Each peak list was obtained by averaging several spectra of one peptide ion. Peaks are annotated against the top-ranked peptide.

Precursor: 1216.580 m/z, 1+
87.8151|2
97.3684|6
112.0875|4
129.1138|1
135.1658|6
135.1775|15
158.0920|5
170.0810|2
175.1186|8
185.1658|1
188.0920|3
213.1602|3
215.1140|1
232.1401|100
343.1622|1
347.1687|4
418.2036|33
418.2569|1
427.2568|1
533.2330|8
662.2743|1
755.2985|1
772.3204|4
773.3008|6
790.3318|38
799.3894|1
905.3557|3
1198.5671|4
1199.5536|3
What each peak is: [(112.0875, "imm(R-NH3)"), (129.1138, "imm(R)"), (175.1186, "y1"), (185.1658, "a2"), (213.1602, "b2"), (232.1401, "y2"), (343.1622, "internal VDQ"), (347.1687, "y3"), (418.2036, "y4"), (427.2568, "b4"), (533.2330, "y5"), (662.2743, "y6"), (772.3204, "y7-H2O"), (773.3008, "y7-NH3"), (790.3318, "y7"), (799.3894, "b7"), (905.3557, "y8"), (1198.5671, "p-H2O"), (1199.5536, "p-NH3")]
Plausible peptides:
#1 LVVDQEDADGR - 99%
Modifications: none
Chemical formula: C49H81N15O21
Calculated monoisotopic mass: 1215.5731 Da
Explained intensity: 84%
Cleavages seen: 9 of 10
Protein match: Oxygen-insensitive NAD(P)H nitroreductase (nfsB, P38489)
Location: 97-107

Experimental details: Organism: Escherichia coli. Which fragmentation method? HCD.